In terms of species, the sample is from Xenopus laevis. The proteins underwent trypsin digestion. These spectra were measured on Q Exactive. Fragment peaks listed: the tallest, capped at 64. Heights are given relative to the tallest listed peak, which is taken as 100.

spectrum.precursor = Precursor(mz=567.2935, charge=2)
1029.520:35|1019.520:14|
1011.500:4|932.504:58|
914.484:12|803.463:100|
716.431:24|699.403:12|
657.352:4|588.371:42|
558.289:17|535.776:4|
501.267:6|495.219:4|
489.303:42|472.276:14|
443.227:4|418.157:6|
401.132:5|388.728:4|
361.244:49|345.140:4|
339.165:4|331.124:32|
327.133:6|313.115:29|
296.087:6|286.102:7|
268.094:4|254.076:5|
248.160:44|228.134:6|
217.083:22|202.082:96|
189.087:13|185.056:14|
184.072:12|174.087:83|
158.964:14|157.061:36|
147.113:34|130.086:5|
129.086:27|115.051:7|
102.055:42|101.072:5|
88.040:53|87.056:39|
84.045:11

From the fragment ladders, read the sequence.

The precursor has m/z 567.2935 and charge 2+, which gives a neutral mass of 1132.572 Da.

We read the y series from the C-terminus, starting from water plus a proton (19.018):
y1 147.113: +128.095 = K
y2 248.160: +101.047 = T
y3 361.244: +113.084 = L/I
y4 489.303: +128.059 = Q
y5 588.371: +99.068 = V
y6 716.431: +128.060 = Q
y7 803.463: +87.032 = S
y8 932.504: +129.041 = E
From the last y ion up to MH+: 201.08 = a gap that fits N + S (order open)

Reading from the N-terminal end, the b series starts at a proton (1.007):
b2 202.082: +201.075 = a gap that fits N + S (order open)
b3 331.124: +129.042 = E
b4 418.157: +87.033 = S

Combined: [201.075]ESQVQLTK. These steps give only the mass of each gap. I and L are not distinguished.

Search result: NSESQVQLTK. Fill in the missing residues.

The gap of 201.075 is NS, calculated 201.075.
Its calculated mass is 1132.572 Da, and the precursor gives 1132.572.

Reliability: 0.99
Ions assigned: 803.463 -> y7, 202.082 -> b2, 174.087 -> a2, 932.504 -> y8, 361.244 -> y3, 248.160 -> y2, 588.371 -> y5, 489.303 -> y4, 102.055 -> imm. E, 87.056 -> a1, 147.113 -> y1, 331.124 -> b3, 313.115 -> b3-18, 716.431 -> y6, 217.083 -> internal-SE, 558.289 -> precursor-18(2+), 185.056 -> b2-17, 472.276 -> y4-17, 189.087 -> internal-SE-28, 699.403 -> y6-17, 184.072 -> b2-18, 84.045 -> imm. E-18, 228.134 -> internal-QV, 418.157 -> b4, 501.267 -> y9-18(2+), 401.132 -> b4-17, 130.086 -> y1-17, 101.072 -> imm. Q, 443.227 -> internal-SQVQ, 345.140 -> internal-ESQ